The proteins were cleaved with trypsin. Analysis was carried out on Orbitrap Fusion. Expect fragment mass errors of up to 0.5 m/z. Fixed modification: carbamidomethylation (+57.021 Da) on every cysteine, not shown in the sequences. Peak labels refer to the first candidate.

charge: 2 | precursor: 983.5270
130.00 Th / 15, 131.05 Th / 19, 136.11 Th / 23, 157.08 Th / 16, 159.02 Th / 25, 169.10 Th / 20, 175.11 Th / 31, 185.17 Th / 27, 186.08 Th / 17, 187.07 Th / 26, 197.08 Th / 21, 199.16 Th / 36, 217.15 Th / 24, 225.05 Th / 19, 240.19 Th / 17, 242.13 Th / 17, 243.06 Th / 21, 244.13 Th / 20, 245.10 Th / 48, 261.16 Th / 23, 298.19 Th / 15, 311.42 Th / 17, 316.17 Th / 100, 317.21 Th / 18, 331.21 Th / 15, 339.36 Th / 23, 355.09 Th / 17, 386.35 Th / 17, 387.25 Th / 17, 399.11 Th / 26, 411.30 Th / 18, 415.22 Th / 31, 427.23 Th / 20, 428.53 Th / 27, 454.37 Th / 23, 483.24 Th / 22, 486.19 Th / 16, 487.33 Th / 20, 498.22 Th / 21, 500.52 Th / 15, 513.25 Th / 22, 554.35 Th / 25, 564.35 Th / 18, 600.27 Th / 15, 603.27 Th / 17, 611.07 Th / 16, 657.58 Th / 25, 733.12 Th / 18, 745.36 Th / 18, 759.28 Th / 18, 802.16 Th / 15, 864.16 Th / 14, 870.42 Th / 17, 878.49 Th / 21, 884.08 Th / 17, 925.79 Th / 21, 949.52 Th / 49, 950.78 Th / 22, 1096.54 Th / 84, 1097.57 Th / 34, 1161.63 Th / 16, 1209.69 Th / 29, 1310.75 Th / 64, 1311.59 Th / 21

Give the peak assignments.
{"175.11": "y1", "878.49": "y8", "949.52": "y9", "1096.54": "y10", "1209.69": "y11", "1310.75": "y12", "242.13": "b2", "339.36": "b3", "486.19": "b4", "870.42": "b8", "157.08": "y1-H2O", "1097.57": "y10 iso1", "1311.59": "y12 iso1"}

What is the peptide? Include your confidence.
1. LQPFAVTIFAEMSALATR, 0.99

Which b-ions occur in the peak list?
b2, b3, b4 and b8.

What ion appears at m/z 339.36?
That's b3 at m/z 339.36, in other words the first 3 residues (LQP), charge 1+.

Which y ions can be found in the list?
y1, y8, y9, y10, y11 and y12.

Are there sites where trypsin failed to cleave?
No.